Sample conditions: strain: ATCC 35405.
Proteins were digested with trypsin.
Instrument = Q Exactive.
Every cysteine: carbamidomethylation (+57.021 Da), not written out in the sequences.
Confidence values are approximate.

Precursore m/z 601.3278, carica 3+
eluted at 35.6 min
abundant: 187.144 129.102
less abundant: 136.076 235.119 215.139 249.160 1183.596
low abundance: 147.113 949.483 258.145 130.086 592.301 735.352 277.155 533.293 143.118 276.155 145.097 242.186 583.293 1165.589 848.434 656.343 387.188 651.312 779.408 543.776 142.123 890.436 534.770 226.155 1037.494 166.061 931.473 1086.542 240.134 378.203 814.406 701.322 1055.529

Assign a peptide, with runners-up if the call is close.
{"TLYLKPHTLSDKEEK": "secure, 99%"}

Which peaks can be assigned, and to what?
a2 (187.144) | y1-H2O (129.102) | immonium Y (136.076) | int. PH (235.119) | b2 (215.139) | int. LY-CO (249.160) | y10 (1183.596) | y1 (147.113) | y8 (949.483) | y2-H2O (258.145) | y1-NH3 (130.086) | y10++ (592.301) | y6 (735.352) | int. LY (277.155) | y4 (533.293) | y2 (276.155) | int. LK (242.186) | y10-H2O++ (583.293) | y10-H2O (1165.589) | y7 (848.434) | y11++ (656.343) | y3-H2O (387.188) | int. PHTLSD (651.312) | y9++ (543.776) | y9-H2O++ (534.770) | int. KP (226.155) | y8-H2O (931.473) | y9 (1086.542) | b3 (378.203)

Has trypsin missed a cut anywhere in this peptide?
Cleavage was missed after K12, for a total of 1.

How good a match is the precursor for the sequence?
The deviation from the calculated m/z of 601.3280 is -0.3 ppm.

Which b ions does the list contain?
b2 and b3.